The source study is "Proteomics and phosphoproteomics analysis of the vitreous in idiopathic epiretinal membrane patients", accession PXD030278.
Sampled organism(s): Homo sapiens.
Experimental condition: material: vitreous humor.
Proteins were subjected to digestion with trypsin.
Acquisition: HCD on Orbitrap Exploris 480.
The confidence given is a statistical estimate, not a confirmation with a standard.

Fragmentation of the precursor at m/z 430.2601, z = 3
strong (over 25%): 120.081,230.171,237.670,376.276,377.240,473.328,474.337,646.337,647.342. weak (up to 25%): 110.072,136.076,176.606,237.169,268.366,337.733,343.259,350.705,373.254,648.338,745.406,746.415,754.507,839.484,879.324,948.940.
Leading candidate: [+229.1629]-FPGDVAPK[+229.1629] - 0.99
Chemical formula: C55[13C]8H99N11[15N]2O15 | Calculated monoisotopic mass: 1287.7593 Da | Precursor mass error: -0.6 ppm | Bond coverage: 5 of 7 | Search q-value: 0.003
Explained peaks: 120.081 -> imm(F) | 230.171 -> intact tag | 237.169 -> y2++ | 376.276 -> y1 | 377.240 -> b1 | 473.328 -> y2 | 646.337 -> b4 | 745.406 -> b5